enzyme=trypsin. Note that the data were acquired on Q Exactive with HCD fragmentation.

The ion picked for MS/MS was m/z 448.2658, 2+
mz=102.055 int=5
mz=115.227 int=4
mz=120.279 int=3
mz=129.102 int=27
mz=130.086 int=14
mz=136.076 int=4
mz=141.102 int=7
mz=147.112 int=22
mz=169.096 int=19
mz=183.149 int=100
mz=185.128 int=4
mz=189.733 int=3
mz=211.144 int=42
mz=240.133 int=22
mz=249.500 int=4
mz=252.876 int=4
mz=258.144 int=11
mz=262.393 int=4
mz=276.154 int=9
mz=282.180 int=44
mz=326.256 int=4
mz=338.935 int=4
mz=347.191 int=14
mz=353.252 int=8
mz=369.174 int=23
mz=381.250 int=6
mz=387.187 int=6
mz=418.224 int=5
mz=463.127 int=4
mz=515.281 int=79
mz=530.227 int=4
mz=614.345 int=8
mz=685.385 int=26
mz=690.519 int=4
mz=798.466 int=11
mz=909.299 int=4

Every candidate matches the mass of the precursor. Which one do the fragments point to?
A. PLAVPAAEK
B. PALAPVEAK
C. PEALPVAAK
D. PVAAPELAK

A; PLAVPAAEK.

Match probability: 99%
Assigned peaks:
- 102.055: imm E
- 129.102: y1-H2O
- 130.086: y1-NH3
- 141.102: internal PA-CO
- 147.112: y1
- 169.096: internal PA
- 183.149: a2
- 185.128: internal LA
- 211.144: b2
- 240.133: internal PAA
- 258.144: y5^2
- 276.154: y2
- 282.180: b3
- 347.191: y3
- 353.252: a4
- 369.174: internal PAAE
- 381.250: b4
- 418.224: y4
- 515.281: y5
- 614.345: y6
- 685.385: y7
- 798.466: y8